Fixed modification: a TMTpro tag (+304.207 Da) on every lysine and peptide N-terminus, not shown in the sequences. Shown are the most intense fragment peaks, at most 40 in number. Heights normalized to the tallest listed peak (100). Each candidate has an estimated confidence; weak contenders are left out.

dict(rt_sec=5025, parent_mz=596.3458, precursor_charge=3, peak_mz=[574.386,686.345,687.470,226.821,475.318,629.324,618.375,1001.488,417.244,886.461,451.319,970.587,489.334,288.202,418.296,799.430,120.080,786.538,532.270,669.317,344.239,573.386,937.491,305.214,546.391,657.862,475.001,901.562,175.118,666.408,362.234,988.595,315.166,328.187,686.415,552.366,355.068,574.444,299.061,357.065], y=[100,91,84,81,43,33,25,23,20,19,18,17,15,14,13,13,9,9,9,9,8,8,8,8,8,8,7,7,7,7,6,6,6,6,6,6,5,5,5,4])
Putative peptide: GLVLVDSIGPDELR (99%)
Formula: C73[13C]7H136N18[15N]2O25
Theoretical neutral mass: 1786.0161 Da
Mass error: -0.3 ppm
Bond coverage: 13 of 13
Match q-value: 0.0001
Protein match: phosphoribosylaminoimidazolesuccinocarboxamide synthase (Bd3007, Q6MIY7)
Position in protein: 225-238
Precursor neutral mass: 1786.016 Da
Order not fixed by the main ion series: none
Assignments:
175.118 y1
288.202 y2
305.214 cleaved tag
315.166 y5++
328.187 int(LVD)
362.234 b1
417.244 y3
475.318 b2
532.270 y4
546.391 a3
574.386 b3
629.324 y5
669.317 y6-NH3
686.345 y6
687.470 b4
786.538 b5
799.430 y7
886.461 y8
901.562 b6
970.587 b7-H2O
988.595 b7
1001.488 y9

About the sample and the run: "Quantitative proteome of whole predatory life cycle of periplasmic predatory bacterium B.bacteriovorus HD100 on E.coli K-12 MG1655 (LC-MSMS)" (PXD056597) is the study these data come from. Taxonomy: Bdellovibrio bacteriovorus HD100. Digest: trypsin. Instrument: Orbitrap Fusion Lumos.